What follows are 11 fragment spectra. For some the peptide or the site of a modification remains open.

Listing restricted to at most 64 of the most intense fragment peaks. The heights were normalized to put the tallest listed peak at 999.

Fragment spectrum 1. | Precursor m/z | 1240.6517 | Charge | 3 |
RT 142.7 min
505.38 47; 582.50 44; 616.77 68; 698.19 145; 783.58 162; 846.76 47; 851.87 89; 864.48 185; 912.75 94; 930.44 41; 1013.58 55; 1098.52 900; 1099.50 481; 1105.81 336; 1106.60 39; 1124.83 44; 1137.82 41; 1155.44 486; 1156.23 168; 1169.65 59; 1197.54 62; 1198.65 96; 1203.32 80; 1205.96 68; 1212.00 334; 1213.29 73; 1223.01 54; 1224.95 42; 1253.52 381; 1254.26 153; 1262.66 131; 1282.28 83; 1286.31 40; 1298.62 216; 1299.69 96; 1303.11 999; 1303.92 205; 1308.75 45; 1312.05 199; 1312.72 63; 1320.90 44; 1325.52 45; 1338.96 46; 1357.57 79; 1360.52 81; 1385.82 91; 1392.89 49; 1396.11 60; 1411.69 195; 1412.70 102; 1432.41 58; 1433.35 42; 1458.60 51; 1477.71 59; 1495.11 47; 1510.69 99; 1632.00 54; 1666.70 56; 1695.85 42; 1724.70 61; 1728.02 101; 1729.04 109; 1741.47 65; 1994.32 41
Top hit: (tmt)-MK(tmt)EIAEAYLGYPVTNAVITVPAYFN(deam)DSQR
How sure: 0.85
Runners-up: (tmt)-MK(tmt)EIAEAYLGYPVTNAVITVPAYFNDSQ(deam)R, probability 0.05
Molecular formula: C164[13C]8H265N37[15N]2O50S | Calculated mass: 3718.9322 Da | Explained intensity: 62% | Neutral mass: 3718.933 Da
Ions assigned, taking the likeliest candidate:
505.38 47 y4; 582.50 44 unassigned; 616.77 68 unassigned; 698.19 145 b8++; 783.58 162 unassigned; 846.76 47 unassigned; 851.87 89 unassigned; 864.48 185 b11++; 912.75 94 unassigned; 930.44 41 y7; 1013.58 55 unassigned; 1098.52 900 y9; 1099.50 481 y9 isotope; 1105.81 336 b16++; 1106.60 39 unassigned; 1124.83 44 unassigned; 1137.82 41 unassigned; 1155.44 486 b17++; 1156.23 168 unassigned; 1169.65 59 unassigned; 1197.54 62 y10; 1198.65 96 unassigned; 1203.32 80 unassigned; 1205.96 68 unassigned; 1212.00 334 b18++; 1213.29 73 unassigned; 1223.01 54 unassigned; 1224.95 42 unassigned; 1253.52 381 unassigned; 1254.26 153 unassigned; 1262.66 131 b19++; 1282.28 83 unassigned; 1286.31 40 unassigned; 1298.62 216 y11; 1299.69 96 y11 isotope; 1303.11 999 b20-H2O++ or b20-NH3++; 1303.92 205 unassigned; 1308.75 45 unassigned; 1312.05 199 b20++; 1312.72 63 unassigned; 1320.90 44 unassigned; 1325.52 45 unassigned; 1338.96 46 unassigned; 1357.57 79 unassigned; 1360.52 81 b21++; 1385.82 91 unassigned; 1392.89 49 unassigned; 1396.11 60 unassigned; 1411.69 195 y12; 1412.70 102 y12 isotope; 1432.41 58 unassigned; 1433.35 42 unassigned; 1458.60 51 unassigned; 1477.71 59 unassigned; 1495.11 47 unassigned; 1510.69 99 y13; 1632.00 54 unassigned; 1666.70 56 unassigned; 1695.85 42 y15; 1724.70 61 unassigned; 1728.02 101 b11; 1729.04 109 b11 isotope; 1741.47 65 unassigned; 1994.32 41 unassigned

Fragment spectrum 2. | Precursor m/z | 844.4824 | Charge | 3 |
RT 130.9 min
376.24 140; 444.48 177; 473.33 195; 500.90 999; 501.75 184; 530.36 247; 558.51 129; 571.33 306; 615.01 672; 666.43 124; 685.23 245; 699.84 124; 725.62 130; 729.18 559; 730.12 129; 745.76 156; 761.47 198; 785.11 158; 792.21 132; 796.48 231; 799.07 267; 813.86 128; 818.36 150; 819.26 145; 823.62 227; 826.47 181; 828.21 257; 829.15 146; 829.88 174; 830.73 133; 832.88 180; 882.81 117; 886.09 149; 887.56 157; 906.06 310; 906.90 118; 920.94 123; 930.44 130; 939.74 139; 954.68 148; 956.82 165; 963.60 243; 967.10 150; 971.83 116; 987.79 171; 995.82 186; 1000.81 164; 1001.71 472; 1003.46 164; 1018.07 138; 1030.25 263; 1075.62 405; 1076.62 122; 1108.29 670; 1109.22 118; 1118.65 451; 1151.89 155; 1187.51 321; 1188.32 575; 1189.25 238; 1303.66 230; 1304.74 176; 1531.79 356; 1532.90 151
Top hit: (tmt)-SPQISMSDIDLN(deam)LK(tmt)GPK(tmt)
How sure: 0.99
Molecular formula: C103[13C]12H194N23[15N]3O34S | Calculated mass: 2530.4285 Da | Explained intensity: 46% | Neutral mass: 2530.425 Da
Ions assigned:
376.24 140 y1; 444.48 177 y4++; 473.33 195 y2; 500.90 999 y5++; 501.75 184 unassigned; 530.36 247 y3; 558.51 129 y6++; 571.33 306 unassigned; 615.01 672 y7++; 666.43 124 unassigned; 685.23 245 unassigned; 699.84 124 b11-H2O++; 725.62 130 unassigned; 729.18 559 y9++; 730.12 129 unassigned; 745.76 156 unassigned; 761.47 198 unassigned; 785.11 158 unassigned; 792.21 132 unassigned; 796.48 231 unassigned; 799.07 267 unassigned; 813.86 128 unassigned; 818.36 150 unassigned; 819.26 145 unassigned; 823.62 227 unassigned; 826.47 181 unassigned; 828.21 257 unassigned; 829.15 146 unassigned; 829.88 174 y11++; 830.73 133 unassigned; 832.88 180 unassigned; 882.81 117 unassigned; 886.09 149 unassigned; 887.56 157 y4; 906.06 310 unassigned; 906.90 118 unassigned; 920.94 123 unassigned; 930.44 130 unassigned; 939.74 139 unassigned; 954.68 148 unassigned; 956.82 165 unassigned; 963.60 243 unassigned; 967.10 150 unassigned; 971.83 116 unassigned; 987.79 171 unassigned; 995.82 186 y14++; 1000.81 164 y5; 1001.71 472 b14++; 1003.46 164 unassigned; 1018.07 138 unassigned; 1030.25 263 b15++; 1075.62 405 b8; 1076.62 122 b8 isotope; 1108.29 670 y16++; 1109.22 118 unassigned; 1118.65 451 unassigned; 1151.89 155 unassigned; 1187.51 321 unassigned; 1188.32 575 unassigned; 1189.25 238 unassigned; 1303.66 230 b10; 1304.74 176 b10 isotope; 1531.79 356 b12; 1532.90 151 b12 isotope

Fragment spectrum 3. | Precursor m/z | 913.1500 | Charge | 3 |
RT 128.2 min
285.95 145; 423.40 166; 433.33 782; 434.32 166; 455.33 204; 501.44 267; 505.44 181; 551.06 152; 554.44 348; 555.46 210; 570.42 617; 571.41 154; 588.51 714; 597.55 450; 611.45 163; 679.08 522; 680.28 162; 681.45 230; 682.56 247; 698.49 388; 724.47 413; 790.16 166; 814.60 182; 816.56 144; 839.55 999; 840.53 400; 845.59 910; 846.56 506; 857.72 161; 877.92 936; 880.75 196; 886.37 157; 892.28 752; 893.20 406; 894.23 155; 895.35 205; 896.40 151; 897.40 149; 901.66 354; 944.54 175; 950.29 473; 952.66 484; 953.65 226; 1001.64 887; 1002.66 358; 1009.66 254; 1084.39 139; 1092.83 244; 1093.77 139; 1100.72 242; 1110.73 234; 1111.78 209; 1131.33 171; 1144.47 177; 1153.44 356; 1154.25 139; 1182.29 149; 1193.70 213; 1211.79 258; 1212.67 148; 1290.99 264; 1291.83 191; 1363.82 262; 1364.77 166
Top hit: unassigned
Neutral mass: 2736.428 Da

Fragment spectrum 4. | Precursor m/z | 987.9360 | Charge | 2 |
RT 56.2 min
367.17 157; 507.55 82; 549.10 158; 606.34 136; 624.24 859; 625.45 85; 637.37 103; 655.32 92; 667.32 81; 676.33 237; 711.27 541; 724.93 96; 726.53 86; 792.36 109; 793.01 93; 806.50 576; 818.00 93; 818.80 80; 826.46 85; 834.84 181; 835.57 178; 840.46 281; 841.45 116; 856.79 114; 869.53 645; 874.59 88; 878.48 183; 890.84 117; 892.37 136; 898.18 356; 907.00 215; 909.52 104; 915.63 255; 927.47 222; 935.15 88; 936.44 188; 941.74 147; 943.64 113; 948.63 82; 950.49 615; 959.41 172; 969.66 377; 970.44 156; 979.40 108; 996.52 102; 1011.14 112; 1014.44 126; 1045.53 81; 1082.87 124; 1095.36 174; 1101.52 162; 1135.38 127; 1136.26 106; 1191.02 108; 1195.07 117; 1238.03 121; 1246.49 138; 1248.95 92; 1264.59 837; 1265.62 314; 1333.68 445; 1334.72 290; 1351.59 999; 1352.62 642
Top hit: (tmt)-HGSGSGQSSSYSPYGSGSG
How sure: 0.99
Molecular formula: C78[13C]4H120N23[15N]O33 | Calculated mass: 1973.8554 Da | Explained intensity: 56% | Neutral mass: 1973.857 Da
Ions assigned:
367.17 157 b1; 507.55 82 unassigned; 549.10 158 unassigned; 606.34 136 unassigned; 624.24 859 y7; 625.45 85 unassigned; 637.37 103 b5-H2O; 655.32 92 b5; 667.32 81 unassigned; 676.33 237 unassigned; 711.27 541 y8; 724.93 96 unassigned; 726.53 86 unassigned; 792.36 109 unassigned; 793.01 93 unassigned; 806.50 576 b14++; 818.00 93 unassigned; 818.80 80 unassigned; 826.46 85 unassigned; 834.84 181 unassigned; 835.57 178 unassigned; 840.46 281 b7; 841.45 116 b7 isotope; 856.79 114 unassigned; 869.53 645 unassigned; 874.59 88 unassigned; 878.48 183 unassigned; 890.84 117 unassigned; 892.37 136 unassigned; 898.18 356 unassigned; 907.00 215 unassigned; 909.52 104 b8-H2O; 915.63 255 unassigned; 927.47 222 b8; 935.15 88 unassigned; 936.44 188 unassigned; 941.74 147 unassigned; 943.64 113 unassigned; 948.63 82 unassigned; 950.49 615 b18++; 959.41 172 unassigned; 969.66 377 unassigned; 970.44 156 unassigned; 979.40 108 unassigned; 996.52 102 b9-H2O; 1011.14 112 unassigned; 1014.44 126 b9; 1045.53 81 unassigned; 1082.87 124 unassigned; 1095.36 174 unassigned; 1101.52 162 b10; 1135.38 127 y12; 1136.26 106 y12 isotope; 1191.02 108 unassigned; 1195.07 117 unassigned; 1238.03 121 unassigned; 1246.49 138 y13-NH3 or b11-H2O; 1248.95 92 unassigned; 1264.59 837 b11; 1265.62 314 b11 isotope; 1333.68 445 b12-H2O; 1334.72 290 b12-H2O isotope; 1351.59 999 b12; 1352.62 642 b12 isotope

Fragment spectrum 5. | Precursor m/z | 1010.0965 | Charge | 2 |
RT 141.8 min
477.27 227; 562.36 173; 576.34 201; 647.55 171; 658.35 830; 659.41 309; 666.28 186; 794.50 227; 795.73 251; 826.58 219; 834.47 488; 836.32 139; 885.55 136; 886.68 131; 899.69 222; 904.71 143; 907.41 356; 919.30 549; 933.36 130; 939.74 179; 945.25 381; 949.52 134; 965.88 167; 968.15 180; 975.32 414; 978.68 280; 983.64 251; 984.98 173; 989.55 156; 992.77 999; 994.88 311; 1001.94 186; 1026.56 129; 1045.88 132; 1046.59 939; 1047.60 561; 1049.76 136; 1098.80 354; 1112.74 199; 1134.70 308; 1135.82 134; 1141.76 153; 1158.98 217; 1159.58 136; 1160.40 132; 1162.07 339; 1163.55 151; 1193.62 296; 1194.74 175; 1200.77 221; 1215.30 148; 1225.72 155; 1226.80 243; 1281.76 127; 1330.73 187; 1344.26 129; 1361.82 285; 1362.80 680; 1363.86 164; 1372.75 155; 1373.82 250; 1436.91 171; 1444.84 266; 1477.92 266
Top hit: (tmt)-LAEN(deam)NINLIFAVTK(tmt)
How sure: 0.95
Molecular formula: C87[13C]8H157N19[15N]2O26 | Calculated mass: 2018.1818 Da | Explained intensity: 22% | Neutral mass: 2018.178 Da
Ions assigned:
477.27 227 y2; 562.36 173 unassigned; 576.34 201 y3; 647.55 171 y4; 658.35 830 b4; 659.41 309 b4 isotope; 666.28 186 unassigned; 794.50 227 y5; 795.73 251 unassigned; 826.58 219 unassigned; 834.47 488 unassigned; 836.32 139 unassigned; 885.55 136 b6; 886.68 131 unassigned; 899.69 222 unassigned; 904.71 143 unassigned; 907.41 356 y6; 919.30 549 unassigned; 933.36 130 unassigned; 939.74 179 unassigned; 945.25 381 unassigned; 949.52 134 unassigned; 965.88 167 unassigned; 968.15 180 unassigned; 975.32 414 unassigned; 978.68 280 unassigned; 983.64 251 unassigned; 984.98 173 unassigned; 989.55 156 unassigned; 992.77 999 unassigned; 994.88 311 unassigned; 1001.94 186 unassigned; 1026.56 129 unassigned; 1045.88 132 unassigned; 1046.59 939 unassigned; 1047.60 561 unassigned; 1049.76 136 unassigned; 1098.80 354 unassigned; 1112.74 199 b8; 1134.70 308 y8; 1135.82 134 y8 isotope; 1141.76 153 unassigned; 1158.98 217 unassigned; 1159.58 136 unassigned; 1160.40 132 unassigned; 1162.07 339 unassigned; 1163.55 151 unassigned; 1193.62 296 unassigned; 1194.74 175 unassigned; 1200.77 221 unassigned; 1215.30 148 unassigned; 1225.72 155 b9; 1226.80 243 unassigned; 1281.76 127 unassigned; 1330.73 187 unassigned; 1344.26 129 unassigned; 1361.82 285 y10; 1362.80 680 unassigned; 1363.86 164 unassigned; 1372.75 155 b10; 1373.82 250 unassigned; 1436.91 171 unassigned; 1444.84 266 unassigned; 1477.92 266 unassigned

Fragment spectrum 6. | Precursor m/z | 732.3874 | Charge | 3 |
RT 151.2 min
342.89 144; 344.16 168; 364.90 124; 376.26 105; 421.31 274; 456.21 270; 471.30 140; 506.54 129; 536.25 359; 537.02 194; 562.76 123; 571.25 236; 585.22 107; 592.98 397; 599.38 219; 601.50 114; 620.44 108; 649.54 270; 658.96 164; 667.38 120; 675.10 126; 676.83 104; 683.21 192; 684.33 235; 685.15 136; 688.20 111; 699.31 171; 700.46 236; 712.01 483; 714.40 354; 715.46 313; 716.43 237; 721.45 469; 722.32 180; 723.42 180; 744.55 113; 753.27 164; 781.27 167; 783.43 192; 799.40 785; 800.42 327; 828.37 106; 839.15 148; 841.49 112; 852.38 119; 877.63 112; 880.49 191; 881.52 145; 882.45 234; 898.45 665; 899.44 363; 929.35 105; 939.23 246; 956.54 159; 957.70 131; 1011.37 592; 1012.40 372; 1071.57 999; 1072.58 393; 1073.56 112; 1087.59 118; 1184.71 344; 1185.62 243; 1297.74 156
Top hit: (tmt)-LQQELDDLLVDLDH(ox)QR
How sure: 0.70
Neutral mass: 2194.140 Da
Ions assigned:
342.89 144 y5++; 344.16 168 unassigned; 364.90 124 unassigned; 376.26 105 unassigned; 421.31 274 unassigned; 456.21 270 y3; 471.30 140 b2; 506.54 129 y8++; 536.25 359 b7++; 537.02 194 unassigned; 562.76 123 y9++; 571.25 236 y4; 585.22 107 unassigned; 592.98 397 b8++; 599.38 219 b3; 601.50 114 unassigned; 620.44 108 y10++; 649.54 270 b9++; 658.96 164 unassigned; 667.38 120 unassigned; 675.10 126 unassigned; 676.83 104 unassigned; 683.21 192 unassigned; 684.33 235 y5; 685.15 136 y5 isotope; 688.20 111 unassigned; 699.31 171 unassigned; 700.46 236 a4; 712.01 483 unassigned; 714.40 354 unassigned; 715.46 313 unassigned; 716.43 237 unassigned; 721.45 469 unassigned; 722.32 180 unassigned; 723.42 180 unassigned; 744.55 113 unassigned; 753.27 164 unassigned; 781.27 167 unassigned; 783.43 192 unassigned; 799.40 785 y6; 800.42 327 y6 isotope; 828.37 106 unassigned; 839.15 148 unassigned; 841.49 112 b5; 852.38 119 unassigned; 877.63 112 unassigned; 880.49 191 unassigned; 881.52 145 unassigned; 882.45 234 unassigned; 898.45 665 y7; 899.44 363 y7 isotope; 929.35 105 unassigned; 939.23 246 unassigned; 956.54 159 b6; 957.70 131 unassigned; 1011.37 592 b15++; 1012.40 372 unassigned; 1071.57 999 b7; 1072.58 393 b7 isotope; 1073.56 112 unassigned; 1087.59 118 unassigned; 1184.71 344 b8; 1185.62 243 b8 isotope; 1297.74 156 b9

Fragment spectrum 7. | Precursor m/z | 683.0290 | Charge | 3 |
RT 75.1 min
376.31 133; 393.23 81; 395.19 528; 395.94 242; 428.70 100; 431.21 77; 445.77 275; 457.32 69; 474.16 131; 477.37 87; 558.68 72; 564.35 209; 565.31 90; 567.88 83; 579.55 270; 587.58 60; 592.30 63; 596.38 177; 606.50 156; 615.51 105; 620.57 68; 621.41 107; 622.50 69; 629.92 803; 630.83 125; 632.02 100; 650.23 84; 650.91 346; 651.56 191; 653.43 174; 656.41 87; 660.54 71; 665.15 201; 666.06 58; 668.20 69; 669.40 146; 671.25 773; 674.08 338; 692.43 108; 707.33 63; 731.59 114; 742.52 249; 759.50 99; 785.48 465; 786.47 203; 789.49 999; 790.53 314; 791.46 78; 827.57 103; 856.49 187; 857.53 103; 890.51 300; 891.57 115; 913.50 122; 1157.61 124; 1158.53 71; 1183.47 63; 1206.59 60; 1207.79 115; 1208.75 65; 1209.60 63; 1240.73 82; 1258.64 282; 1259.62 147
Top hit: (tmt)-SNPSAVAGN(deam)ETPGASTK(tmt)
How sure: 0.95
Molecular formula: C80[13C]8H145N21[15N]2O32 | Calculated mass: 2046.0635 Da | Explained intensity: 59% | Neutral mass: 2046.065 Da
Ions assigned:
376.31 133 y1; 393.23 81 unassigned; 395.19 528 y6++; 395.94 242 unassigned; 428.70 100 unassigned; 431.21 77 b2; 445.77 275 y7++; 457.32 69 b8++; 474.16 131 unassigned; 477.37 87 y2; 558.68 72 unassigned; 564.35 209 y3; 565.31 90 y3 isotope; 567.88 83 y9++; 579.55 270 b10++; 587.58 60 unassigned; 592.30 63 unassigned; 596.38 177 y10++; 606.50 156 unassigned; 615.51 105 unassigned; 620.57 68 unassigned; 621.41 107 unassigned; 622.50 69 unassigned; 629.92 803 b11++; 630.83 125 unassigned; 632.02 100 unassigned; 650.23 84 unassigned; 650.91 346 unassigned; 651.56 191 unassigned; 653.43 174 unassigned; 656.41 87 unassigned; 660.54 71 unassigned; 665.15 201 unassigned; 666.06 58 unassigned; 668.20 69 unassigned; 669.40 146 b5-NH3 or b12-H2O++; 671.25 773 unassigned; 674.08 338 unassigned; 692.43 108 y5; 707.33 63 unassigned; 731.59 114 unassigned; 742.52 249 b14++; 759.50 99 unassigned; 785.48 465 b6; 786.47 203 b6 isotope; 789.49 999 y6; 790.53 314 y6 isotope; 791.46 78 unassigned; 827.57 103 b16-H2O++; 856.49 187 b7; 857.53 103 b7 isotope; 890.51 300 y7; 891.57 115 y7 isotope; 913.50 122 b8; 1157.61 124 b10; 1158.53 71 b10 isotope; 1183.47 63 unassigned; 1206.59 60 unassigned; 1207.79 115 unassigned; 1208.75 65 unassigned; 1209.60 63 unassigned; 1240.73 82 unassigned; 1258.64 282 b11; 1259.62 147 b11 isotope

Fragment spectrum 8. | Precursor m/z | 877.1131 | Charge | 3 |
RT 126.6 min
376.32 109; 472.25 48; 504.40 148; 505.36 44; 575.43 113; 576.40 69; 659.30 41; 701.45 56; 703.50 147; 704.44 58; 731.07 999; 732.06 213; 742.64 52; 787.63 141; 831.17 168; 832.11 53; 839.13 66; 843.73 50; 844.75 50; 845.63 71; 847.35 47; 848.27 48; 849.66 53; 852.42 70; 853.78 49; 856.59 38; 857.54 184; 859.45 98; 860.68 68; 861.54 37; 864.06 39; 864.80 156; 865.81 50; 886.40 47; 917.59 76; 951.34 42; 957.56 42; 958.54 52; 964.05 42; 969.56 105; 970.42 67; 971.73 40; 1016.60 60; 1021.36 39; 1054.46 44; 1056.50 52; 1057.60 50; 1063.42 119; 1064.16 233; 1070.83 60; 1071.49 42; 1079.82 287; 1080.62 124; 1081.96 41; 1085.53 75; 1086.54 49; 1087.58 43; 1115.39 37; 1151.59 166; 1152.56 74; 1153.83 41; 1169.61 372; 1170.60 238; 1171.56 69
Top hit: AEVTAPDGEVSLPSMEVDVQAQK(tmt)
How sure: 0.99
Molecular formula: C109[13C]4H186N27[15N]O41S | Calculated mass: 2628.3156 Da | Explained intensity: 57% | Neutral mass: 2628.317 Da
Ions assigned:
376.32 109 y1; 472.25 48 b5; 504.40 148 y2; 505.36 44 y2 isotope; 575.43 113 y3; 576.40 69 unassigned; 659.30 41 unassigned; 701.45 56 unassigned; 703.50 147 y4; 704.44 58 y4 isotope; 731.07 999 y11++; 732.06 213 unassigned; 742.64 52 unassigned; 787.63 141 y12++; 831.17 168 y13++; 832.11 53 unassigned; 839.13 66 unassigned; 843.73 50 unassigned; 844.75 50 unassigned; 845.63 71 unassigned; 847.35 47 unassigned; 848.27 48 unassigned; 849.66 53 unassigned; 852.42 70 b9-H2O; 853.78 49 unassigned; 856.59 38 unassigned; 857.54 184 unassigned; 859.45 98 unassigned; 860.68 68 unassigned; 861.54 37 unassigned; 864.06 39 unassigned; 864.80 156 unassigned; 865.81 50 unassigned; 886.40 47 unassigned; 917.59 76 y6; 951.34 42 unassigned; 957.56 42 unassigned; 958.54 52 unassigned; 964.05 42 b19++; 969.56 105 b10; 970.42 67 b10 isotope; 971.73 40 unassigned; 1016.60 60 y7; 1021.36 39 unassigned; 1054.46 44 unassigned; 1056.50 52 b11; 1057.60 50 unassigned; 1063.42 119 b21++; 1064.16 233 unassigned; 1070.83 60 unassigned; 1071.49 42 unassigned; 1079.82 287 y18++; 1080.62 124 unassigned; 1081.96 41 unassigned; 1085.53 75 unassigned; 1086.54 49 unassigned; 1087.58 43 unassigned; 1115.39 37 unassigned; 1151.59 166 b12-H2O; 1152.56 74 b12-H2O isotope; 1153.83 41 unassigned; 1169.61 372 b12; 1170.60 238 b12 isotope; 1171.56 69 unassigned

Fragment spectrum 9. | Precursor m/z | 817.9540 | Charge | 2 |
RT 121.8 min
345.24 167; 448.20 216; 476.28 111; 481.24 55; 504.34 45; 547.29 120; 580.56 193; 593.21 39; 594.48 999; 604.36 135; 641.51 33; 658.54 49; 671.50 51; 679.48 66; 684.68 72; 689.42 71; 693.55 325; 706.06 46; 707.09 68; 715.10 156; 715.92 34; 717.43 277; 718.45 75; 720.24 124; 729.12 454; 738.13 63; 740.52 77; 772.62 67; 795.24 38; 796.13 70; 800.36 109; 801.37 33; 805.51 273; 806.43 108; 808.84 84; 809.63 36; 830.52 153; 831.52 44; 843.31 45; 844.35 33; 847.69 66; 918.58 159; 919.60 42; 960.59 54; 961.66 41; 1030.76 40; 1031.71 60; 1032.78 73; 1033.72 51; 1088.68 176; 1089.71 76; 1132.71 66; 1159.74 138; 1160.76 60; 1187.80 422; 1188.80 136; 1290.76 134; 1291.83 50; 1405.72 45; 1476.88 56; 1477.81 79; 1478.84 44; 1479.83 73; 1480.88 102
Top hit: (tmt)-DMAGLLK(tmt)PTAC(cam)
How sure: 0.99
Molecular formula: C65[13C]8H125N15[15N]2O20S2 | Calculated mass: 1633.8937 Da | Explained intensity: 71% | Neutral mass: 1633.893 Da
Ions assigned:
345.24 167 b1; 448.20 216 y4; 476.28 111 b2; 481.24 55 unassigned; 504.34 45 unassigned; 547.29 120 b3; 580.56 193 y9++; 593.21 39 unassigned; 594.48 999 b7++; 604.36 135 b4; 641.51 33 unassigned; 658.54 49 unassigned; 671.50 51 unassigned; 679.48 66 unassigned; 684.68 72 unassigned; 689.42 71 a5; 693.55 325 b9++; 706.06 46 unassigned; 707.09 68 unassigned; 715.10 156 unassigned; 715.92 34 unassigned; 717.43 277 b5; 718.45 75 b5 isotope; 720.24 124 unassigned; 729.12 454 b10++; 738.13 63 unassigned; 740.52 77 unassigned; 772.62 67 unassigned; 795.24 38 unassigned; 796.13 70 unassigned; 800.36 109 unassigned; 801.37 33 unassigned; 805.51 273 y5; 806.43 108 y5 isotope; 808.84 84 precursor-H2O++; 809.63 36 unassigned; 830.52 153 b6; 831.52 44 b6 isotope; 843.31 45 unassigned; 844.35 33 unassigned; 847.69 66 unassigned; 918.58 159 y6; 919.60 42 y6 isotope; 960.59 54 unassigned; 961.66 41 unassigned; 1030.76 40 unassigned; 1031.71 60 y7; 1032.78 73 unassigned; 1033.72 51 unassigned; 1088.68 176 y8; 1089.71 76 y8 isotope; 1132.71 66 unassigned; 1159.74 138 y9; 1160.76 60 y9 isotope; 1187.80 422 b7; 1188.80 136 b7 isotope; 1290.76 134 y10; 1291.83 50 y10 isotope; 1405.72 45 unassigned; 1476.88 56 unassigned; 1477.81 79 unassigned; 1478.84 44 unassigned; 1479.83 73 unassigned; 1480.88 102 unassigned

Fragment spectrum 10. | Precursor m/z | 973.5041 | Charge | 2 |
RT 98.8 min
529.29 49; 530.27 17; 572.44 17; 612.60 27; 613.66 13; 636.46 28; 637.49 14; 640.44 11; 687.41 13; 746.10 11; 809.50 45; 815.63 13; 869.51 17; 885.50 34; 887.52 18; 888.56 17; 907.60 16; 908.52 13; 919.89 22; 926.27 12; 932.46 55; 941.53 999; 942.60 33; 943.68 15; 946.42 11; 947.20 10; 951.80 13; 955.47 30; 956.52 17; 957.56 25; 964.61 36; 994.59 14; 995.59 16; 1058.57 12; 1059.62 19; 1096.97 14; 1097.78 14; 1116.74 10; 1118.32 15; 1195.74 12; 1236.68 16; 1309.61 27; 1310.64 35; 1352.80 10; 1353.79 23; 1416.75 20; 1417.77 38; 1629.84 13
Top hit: (tmt)-SPDSATVSGYDIM(ox)K(tmt) as its M+1 isotope
How sure: 0.55
Neutral mass: 1944.994 Da (M+1 peak)
Ions assigned:
529.29 49 b3; 530.27 17 b3 isotope; 572.44 17 unassigned; 612.60 27 unassigned; 613.66 13 unassigned; 636.46 28 y3; 637.49 14 y3 isotope; 640.44 11 unassigned; 687.41 13 unassigned; 746.10 11 unassigned; 809.50 45 unassigned; 815.63 13 unassigned; 869.51 17 unassigned; 885.50 34 unassigned; 887.52 18 b7; 888.56 17 unassigned; 907.60 16 unassigned; 908.52 13 unassigned; 919.89 22 unassigned; 926.27 12 unassigned; 932.46 55 unassigned; 941.53 999 unassigned; 942.60 33 unassigned; 943.68 15 unassigned; 946.42 11 unassigned; 947.20 10 unassigned; 951.80 13 unassigned; 955.47 30 unassigned; 956.52 17 unassigned; 957.56 25 b8-NH3; 964.61 36 unassigned; 994.59 14 unassigned; 995.59 16 unassigned; 1058.57 12 unassigned; 1059.62 19 unassigned; 1096.97 14 unassigned; 1097.78 14 unassigned; 1116.74 10 unassigned; 1118.32 15 unassigned; 1195.74 12 unassigned; 1236.68 16 unassigned; 1309.61 27 b11; 1310.64 35 unassigned; 1352.80 10 unassigned; 1353.79 23 unassigned; 1416.75 20 unassigned; 1417.77 38 unassigned; 1629.84 13 unassigned

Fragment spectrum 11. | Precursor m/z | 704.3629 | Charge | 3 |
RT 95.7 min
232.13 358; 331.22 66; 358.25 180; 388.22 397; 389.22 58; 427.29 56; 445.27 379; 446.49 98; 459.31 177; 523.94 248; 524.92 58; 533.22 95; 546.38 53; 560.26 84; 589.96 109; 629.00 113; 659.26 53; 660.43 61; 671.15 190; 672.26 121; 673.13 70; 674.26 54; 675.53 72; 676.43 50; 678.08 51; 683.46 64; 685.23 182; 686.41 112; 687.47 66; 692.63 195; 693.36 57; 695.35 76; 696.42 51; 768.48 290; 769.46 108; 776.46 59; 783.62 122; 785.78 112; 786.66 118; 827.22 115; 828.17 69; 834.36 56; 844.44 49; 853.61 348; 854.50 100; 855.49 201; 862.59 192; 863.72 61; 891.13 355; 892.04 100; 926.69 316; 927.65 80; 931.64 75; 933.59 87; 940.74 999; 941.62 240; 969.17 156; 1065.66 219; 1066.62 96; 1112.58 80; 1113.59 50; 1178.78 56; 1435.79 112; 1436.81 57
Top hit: (tmt)-QSPPESPILVHC(triox)SAGVGR
How sure: 0.85
Molecular formula: C86[13C]4H148N25[15N]O30S | Calculated mass: 2110.0680 Da | Explained intensity: 64% | Neutral mass: 2110.067 Da
Ions assigned:
232.13 358 y2; 331.22 66 y3; 358.25 180 b1; 388.22 397 y4; 389.22 58 y4 isotope; 427.29 56 b2-H2O; 445.27 379 b2; 446.49 98 unassigned; 459.31 177 y5; 523.94 248 y10++; 524.92 58 unassigned; 533.22 95 unassigned; 546.38 53 y6; 560.26 84 unassigned; 589.96 109 b9++; 629.00 113 y12++; 659.26 53 unassigned; 660.43 61 unassigned; 671.15 190 unassigned; 672.26 121 unassigned; 673.13 70 unassigned; 674.26 54 unassigned; 675.53 72 unassigned; 676.43 50 unassigned; 678.08 51 unassigned; 683.46 64 unassigned; 685.23 182 unassigned; 686.41 112 unassigned; 687.47 66 unassigned; 692.63 195 unassigned; 693.36 57 unassigned; 695.35 76 unassigned; 696.42 51 unassigned; 768.48 290 b5; 769.46 108 b5 isotope; 776.46 59 y15-H2O++; 783.62 122 b12++; 785.78 112 y15++; 786.66 118 unassigned; 827.22 115 b13++; 828.17 69 unassigned; 834.36 56 y8; 844.44 49 unassigned; 853.61 348 b14-H2O++; 854.50 100 unassigned; 855.49 201 b6; 862.59 192 b14++; 863.72 61 unassigned; 891.13 355 b15++; 892.04 100 unassigned; 926.69 316 unassigned; 927.65 80 unassigned; 931.64 75 b16-H2O++; 933.59 87 y9; 940.74 999 b16++; 941.62 240 unassigned; 969.17 156 b17++; 1065.66 219 b8; 1066.62 96 b8 isotope; 1112.58 80 unassigned; 1113.59 50 unassigned; 1178.78 56 b9; 1435.79 112 unassigned; 1436.81 57 unassigned

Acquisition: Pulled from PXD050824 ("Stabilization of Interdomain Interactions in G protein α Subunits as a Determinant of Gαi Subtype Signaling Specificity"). The sample derives from Homo sapiens. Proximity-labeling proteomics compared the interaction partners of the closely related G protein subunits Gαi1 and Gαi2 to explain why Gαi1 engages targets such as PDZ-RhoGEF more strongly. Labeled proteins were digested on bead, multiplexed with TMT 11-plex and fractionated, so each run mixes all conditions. Protease used: trypsin. Fragment spectra were generated by CID and measured on Orbitrap Fusion. Fragments were measured at unit resolution, so match them within 0.5 m/z.